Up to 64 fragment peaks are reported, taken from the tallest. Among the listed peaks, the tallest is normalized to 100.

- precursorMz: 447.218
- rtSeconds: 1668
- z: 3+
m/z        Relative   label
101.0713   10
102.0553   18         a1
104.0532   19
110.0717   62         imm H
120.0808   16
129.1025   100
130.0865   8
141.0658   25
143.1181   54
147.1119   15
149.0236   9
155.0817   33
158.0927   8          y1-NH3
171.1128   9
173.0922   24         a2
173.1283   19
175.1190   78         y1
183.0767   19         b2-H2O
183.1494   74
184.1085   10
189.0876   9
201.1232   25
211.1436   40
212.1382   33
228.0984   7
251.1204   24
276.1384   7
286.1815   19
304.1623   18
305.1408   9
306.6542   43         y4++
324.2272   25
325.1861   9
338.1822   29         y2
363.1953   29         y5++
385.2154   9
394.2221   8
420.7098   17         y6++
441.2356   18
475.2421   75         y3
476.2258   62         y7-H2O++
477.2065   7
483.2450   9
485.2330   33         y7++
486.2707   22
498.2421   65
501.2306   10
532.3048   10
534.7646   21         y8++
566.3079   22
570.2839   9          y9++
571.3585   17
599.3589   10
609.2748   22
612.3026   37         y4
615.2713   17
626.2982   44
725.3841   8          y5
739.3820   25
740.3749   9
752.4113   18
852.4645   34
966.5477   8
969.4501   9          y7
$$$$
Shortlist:
  EAAVEDLHHYR, probability 0.99
Molecular formula: C58H86N18O19
Theoretical neutral mass: 1338.6317 Da
Share of listed intensity explained: 36%
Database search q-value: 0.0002
Observed mass: 1338.632 Da

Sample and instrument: This sample is of Homo sapiens origin. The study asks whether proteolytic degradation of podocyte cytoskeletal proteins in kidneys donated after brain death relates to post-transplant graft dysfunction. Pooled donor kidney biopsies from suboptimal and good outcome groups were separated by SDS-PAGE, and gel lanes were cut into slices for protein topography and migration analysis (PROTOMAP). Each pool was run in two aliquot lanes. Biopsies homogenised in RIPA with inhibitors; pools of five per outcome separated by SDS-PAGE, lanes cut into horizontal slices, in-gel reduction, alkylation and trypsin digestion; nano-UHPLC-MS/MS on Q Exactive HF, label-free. Sample details: run type: fraction series; material: kidney cortex biopsy, pooled; fraction: gel slice 16. Protein digestion was performed with trypsin. Data acquired on Q Exactive HF.